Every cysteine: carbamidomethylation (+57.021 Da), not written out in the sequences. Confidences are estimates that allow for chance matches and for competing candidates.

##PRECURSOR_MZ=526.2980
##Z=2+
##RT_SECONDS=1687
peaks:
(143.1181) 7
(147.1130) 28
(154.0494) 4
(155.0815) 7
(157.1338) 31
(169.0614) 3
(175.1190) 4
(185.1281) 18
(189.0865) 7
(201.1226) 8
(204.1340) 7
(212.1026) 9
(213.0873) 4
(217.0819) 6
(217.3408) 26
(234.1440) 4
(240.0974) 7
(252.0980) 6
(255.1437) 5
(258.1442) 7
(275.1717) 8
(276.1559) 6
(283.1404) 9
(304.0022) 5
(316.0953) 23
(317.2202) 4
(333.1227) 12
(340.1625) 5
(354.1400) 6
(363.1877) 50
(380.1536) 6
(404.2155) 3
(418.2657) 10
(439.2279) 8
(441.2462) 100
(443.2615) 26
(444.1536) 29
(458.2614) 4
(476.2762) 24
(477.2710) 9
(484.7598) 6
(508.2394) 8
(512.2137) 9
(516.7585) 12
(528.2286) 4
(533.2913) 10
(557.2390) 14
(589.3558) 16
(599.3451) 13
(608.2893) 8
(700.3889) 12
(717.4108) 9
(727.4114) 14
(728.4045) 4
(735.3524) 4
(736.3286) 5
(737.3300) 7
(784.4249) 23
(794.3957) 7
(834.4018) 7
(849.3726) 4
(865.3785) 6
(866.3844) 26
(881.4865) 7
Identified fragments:
ion	m/z
y1 +K	147.11
y2 +G	204.13
y3 +A	275.17
y5 +PA	443.26
y9	727.41
y10 +G	784.42
y11 +P	881.49
y11^2	441.25
y3-NH3	258.14
a2	143.12
int PGG	212.10
int PGGA	283.14
int PGGAG	340.16
int PGGAGV	439.23
Hits:
* AVPGGAGVPAAGK (confidence 0.99)
Mods: none
Elemental formula: C46H78N14O14
Calculated monoisotopic mass: 1050.5822 Da
Matched intensity: 33%
Backbone bonds with an ion: 7 of 12
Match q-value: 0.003
Protein: Microtubule associated protein 6 (MAP6, E1B919)
Protein's organism: Bos taurus
Peptide ends: one end was not made by the enzyme
Order not fixed by the main ion series: A1-V2, G5-V8, P9-A10

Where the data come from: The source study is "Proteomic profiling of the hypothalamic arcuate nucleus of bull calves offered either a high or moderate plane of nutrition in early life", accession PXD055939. The biological source of the sample is Bos taurus. Conditions of this sample: material: hypothalamic arcuate nucleus. The protease here was trypsin. The mass spectrometer used was Q Exactive HF, with HCD as the fragmentation method.